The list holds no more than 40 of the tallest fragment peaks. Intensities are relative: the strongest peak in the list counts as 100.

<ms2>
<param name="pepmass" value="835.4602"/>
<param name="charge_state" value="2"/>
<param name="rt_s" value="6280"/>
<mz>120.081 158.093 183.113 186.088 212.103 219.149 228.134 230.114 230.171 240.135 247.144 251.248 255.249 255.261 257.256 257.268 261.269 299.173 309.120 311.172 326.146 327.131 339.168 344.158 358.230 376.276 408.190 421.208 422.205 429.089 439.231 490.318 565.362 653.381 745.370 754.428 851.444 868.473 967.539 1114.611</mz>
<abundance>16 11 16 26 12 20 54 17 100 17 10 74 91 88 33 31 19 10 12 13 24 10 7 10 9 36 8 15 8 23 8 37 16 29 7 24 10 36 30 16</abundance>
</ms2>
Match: LNAGTVFVNTYNK(tmt)
Reliability: confident
Other possibilities: none in contention
Formula: C73[13C]4H121N18[15N]O22; Calculated monoisotopic mass: 1668.9038 Da; Cleavages seen: 9 of 12; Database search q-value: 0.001; From protein: Cytosolic 10-formyltetrahydrofolate dehydrogenase-like (A0A3Q2CQS0); Residues: 120-132; Species: Cyprinodon variegatus; Observed mass: 1668.906 Da; Order not fixed by the main ion series: L1-N2, G4-V6
Assigned peaks:
120.081: imm F
212.103: int AGT-H2O
228.134: b2
230.114: int AGT
230.171: whole tag
299.173: b3
339.168: b4-NH3
344.158: int NAGT
376.276: y1
439.231: b5-H2O
490.318: y2
653.381: y3
754.428: y4
851.444: y5-NH3
868.473: y5
967.539: y6
1114.611: y7

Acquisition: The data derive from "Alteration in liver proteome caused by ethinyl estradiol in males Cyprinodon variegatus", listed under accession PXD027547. The sample was taken from Cyprinodon variegatus. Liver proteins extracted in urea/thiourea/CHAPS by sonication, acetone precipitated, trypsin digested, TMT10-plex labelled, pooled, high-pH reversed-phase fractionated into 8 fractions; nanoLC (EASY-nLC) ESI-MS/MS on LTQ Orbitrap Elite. The sample: run type: fraction series; material: liver; sex: male; TMT mix: 5 ethinyl estradiol 100 ng/L pools and 5 solvent control (DMSO) pools; time: 7 days exposure. The sample was digested using trypsin. The mass spectrometer was LTQ Orbitrap Elite.